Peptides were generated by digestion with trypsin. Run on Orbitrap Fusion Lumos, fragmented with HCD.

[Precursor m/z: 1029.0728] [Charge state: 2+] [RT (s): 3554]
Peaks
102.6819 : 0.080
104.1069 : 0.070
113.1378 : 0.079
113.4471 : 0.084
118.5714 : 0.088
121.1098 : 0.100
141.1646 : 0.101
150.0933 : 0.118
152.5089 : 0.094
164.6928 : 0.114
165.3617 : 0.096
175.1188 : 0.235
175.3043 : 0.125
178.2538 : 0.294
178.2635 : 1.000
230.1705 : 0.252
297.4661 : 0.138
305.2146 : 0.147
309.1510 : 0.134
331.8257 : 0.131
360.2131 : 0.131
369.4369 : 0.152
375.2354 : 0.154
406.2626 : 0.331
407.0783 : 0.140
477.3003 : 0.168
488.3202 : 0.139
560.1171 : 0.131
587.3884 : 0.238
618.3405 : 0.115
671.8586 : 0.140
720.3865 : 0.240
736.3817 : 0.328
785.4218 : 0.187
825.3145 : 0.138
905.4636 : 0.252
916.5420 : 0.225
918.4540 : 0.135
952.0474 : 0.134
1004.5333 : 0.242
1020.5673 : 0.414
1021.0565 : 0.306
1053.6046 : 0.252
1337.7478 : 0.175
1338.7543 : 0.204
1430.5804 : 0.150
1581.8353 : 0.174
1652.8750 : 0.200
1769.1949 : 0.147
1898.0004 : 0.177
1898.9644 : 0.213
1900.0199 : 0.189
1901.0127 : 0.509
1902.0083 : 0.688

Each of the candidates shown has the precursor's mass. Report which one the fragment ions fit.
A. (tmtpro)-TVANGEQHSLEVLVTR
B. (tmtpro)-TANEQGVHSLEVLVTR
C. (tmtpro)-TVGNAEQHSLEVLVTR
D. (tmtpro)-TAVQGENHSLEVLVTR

Final answer: B, (tmtpro)-TANEQGVHSLEVLVTR.

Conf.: very high
Fragment matches:
175.12	y1
375.24	y3
488.32	y4
587.39	y5
916.54	y8
1053.60	y9
1337.75	y12
406.26	b1
477.30	b2
720.39	b4
905.46	b6
1004.53	b7
785.42	b12++
305.21	whole tag
1338.75	y12 13C